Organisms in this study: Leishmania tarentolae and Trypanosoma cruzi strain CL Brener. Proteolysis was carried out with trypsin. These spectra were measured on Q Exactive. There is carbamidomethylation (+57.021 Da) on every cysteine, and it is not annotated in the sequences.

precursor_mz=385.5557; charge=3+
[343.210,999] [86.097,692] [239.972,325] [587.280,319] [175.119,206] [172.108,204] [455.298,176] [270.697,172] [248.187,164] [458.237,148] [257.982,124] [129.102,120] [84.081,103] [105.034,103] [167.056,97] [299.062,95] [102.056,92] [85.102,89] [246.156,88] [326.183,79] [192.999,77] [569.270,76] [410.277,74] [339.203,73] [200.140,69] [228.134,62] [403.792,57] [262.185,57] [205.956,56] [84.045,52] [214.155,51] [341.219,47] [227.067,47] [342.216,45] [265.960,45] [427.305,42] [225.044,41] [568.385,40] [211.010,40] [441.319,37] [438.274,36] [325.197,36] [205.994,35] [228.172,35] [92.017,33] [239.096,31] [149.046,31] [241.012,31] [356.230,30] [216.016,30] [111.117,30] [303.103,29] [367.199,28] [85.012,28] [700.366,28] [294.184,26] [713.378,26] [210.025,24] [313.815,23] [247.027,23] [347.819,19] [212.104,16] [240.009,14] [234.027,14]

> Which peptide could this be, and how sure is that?
VKNLIEDPAR (prob. 99%)

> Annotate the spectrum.
84.045 (Imm-E-H2O) | 84.081 (Imm-K-NH3) | 86.097 (Imm-L/I) | 102.056 (Imm-E) | 172.108 (y3 2+) | 175.119 (y1) | 200.140 (int(NL-CO)) | 228.134 (int(NL)) | 228.172 (b2) | 246.156 (y2) | 325.197 (y3-H2O) | 326.183 (y3-NH3) | 341.219 (int(NLI)) | 342.216 (b3) | 343.210 (y3) | 356.230 (int(KNL)) | 427.305 (a4) | 438.274 (b4-NH3) | 455.298 (b4) | 458.237 (y4) | 568.385 (b5) | 569.270 (y5-H2O) | 587.280 (y5) | 700.366 (y6)

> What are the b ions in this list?
b2, b3, b4 and b5.

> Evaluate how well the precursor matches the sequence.
Calc. m/z 385.5558, error -0.2 ppm.

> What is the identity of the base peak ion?
What appears at m/z 343.210 is y3, namely the last 3 residues (PAR), charge 1+.

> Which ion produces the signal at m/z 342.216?
Ion: b3. m/z: 342.216. Corresponds to the first 3 residues (VKN), charge 1+.